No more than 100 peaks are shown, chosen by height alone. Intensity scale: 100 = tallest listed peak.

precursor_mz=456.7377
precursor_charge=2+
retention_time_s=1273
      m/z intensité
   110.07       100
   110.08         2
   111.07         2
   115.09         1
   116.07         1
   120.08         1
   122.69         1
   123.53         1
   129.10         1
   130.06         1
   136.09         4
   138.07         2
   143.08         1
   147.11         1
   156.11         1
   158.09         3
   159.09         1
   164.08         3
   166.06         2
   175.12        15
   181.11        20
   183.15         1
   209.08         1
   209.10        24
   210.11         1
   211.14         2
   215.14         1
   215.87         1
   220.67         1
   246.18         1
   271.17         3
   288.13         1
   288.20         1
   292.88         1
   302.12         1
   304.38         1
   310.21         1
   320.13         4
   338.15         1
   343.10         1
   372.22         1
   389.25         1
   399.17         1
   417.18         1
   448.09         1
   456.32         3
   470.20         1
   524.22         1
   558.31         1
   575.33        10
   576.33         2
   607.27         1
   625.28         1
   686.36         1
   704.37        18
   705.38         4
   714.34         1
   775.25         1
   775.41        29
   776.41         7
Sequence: HAEWTLR, 99%
Modified residues: none | Formula: C41H61N13O11 | Intensity explained: 87% | Cleavages seen: 6 of 6 | Measured neutral mass: 911.461 Da | Order taken from the database: none
Peak annotations:
  110.07 immonium H
  111.07 immonium H iso1
  158.09 y1-17
  159.09 immonium W
  175.12 y1
  181.11 a2
  209.10 b2
  210.11 b2 iso1
  215.14 int(TL)
  271.17 y2-17
  288.13 int(WT)
  288.20 y2
  320.13 b3-18
  338.15 b3
  372.22 y3-17
  389.25 y3
  399.17 int(EWT-18)
  417.18 int(EWT)
  524.22 b4
  558.31 y4-17
  575.33 y4
  576.33 y4 iso1
  607.27 b5-18
  686.36 y5-18
  704.37 y5
  705.38 y5 iso1
  775.41 y6
  776.41 y6 iso1

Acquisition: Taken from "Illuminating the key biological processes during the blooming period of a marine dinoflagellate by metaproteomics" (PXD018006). Taxonomy: Prorocentrum donghaiense. Experimental condition: material: cells (field phytoplankton); setting: coastal sea, dinoflagellate bloom area; extract: tryptic peptides, high-pH reversed-phase fraction. The enzyme used for digestion was trypsin. The peptide ions were fragmented by HCD; the mass spectrometer was Q Exactive HF.